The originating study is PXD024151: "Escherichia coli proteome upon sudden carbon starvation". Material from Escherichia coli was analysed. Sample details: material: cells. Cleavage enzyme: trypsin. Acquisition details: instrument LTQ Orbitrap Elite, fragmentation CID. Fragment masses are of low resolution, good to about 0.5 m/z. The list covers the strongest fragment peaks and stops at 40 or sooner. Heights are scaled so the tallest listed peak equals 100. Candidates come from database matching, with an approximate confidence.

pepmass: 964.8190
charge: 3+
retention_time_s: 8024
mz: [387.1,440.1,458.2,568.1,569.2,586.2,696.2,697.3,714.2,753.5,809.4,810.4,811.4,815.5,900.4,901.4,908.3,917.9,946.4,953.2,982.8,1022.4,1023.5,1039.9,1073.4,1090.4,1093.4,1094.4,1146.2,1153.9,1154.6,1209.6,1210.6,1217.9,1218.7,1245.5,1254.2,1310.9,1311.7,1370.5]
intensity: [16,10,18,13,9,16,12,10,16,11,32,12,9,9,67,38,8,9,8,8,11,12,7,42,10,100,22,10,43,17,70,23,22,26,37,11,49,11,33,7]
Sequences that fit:
1. TGLDAQQTNMDVIANNLANVSTNGFKR | almost certain
PTMs: none; Molecular formula: C120H198N38O43S; Monoisotopic mass: 2891.4196 Da; Precursor error: +5.4 ppm; Share of listed intensity explained: 58%; Cleavages seen: 12 of 26; Organism: Escherichia coli; Order not shown by the fragments: T1-L3, M10-I13, A14-L17, S21-R27
Fragment annotation: 387.1 (b4+) | 440.1 (b5-H2O+) | 458.2 (b5+) | 568.1 (b6-H2O+) | 586.2 (b6+) | 696.2 (b7-H2O+) | 714.2 (b7+) | 753.5 (y14++) | 809.4 (y7+) | 810.4 (y7+ isotope) | 900.4 (b17++) | 908.3 (y8+) | 982.8 (y18++) | 1022.4 (y9+) | 1023.5 (y9+ isotope) | 1039.9 (y19++) | 1090.4 (y20++) | 1093.4 (y10+) | 1094.4 (y10+ isotope) | 1153.9 (y21++) | 1209.6 (y22-NH3++ or y22-H2O++) | 1217.9 (y22++) | 1310.9 (y24++) | 1370.5 (b13-NH3+)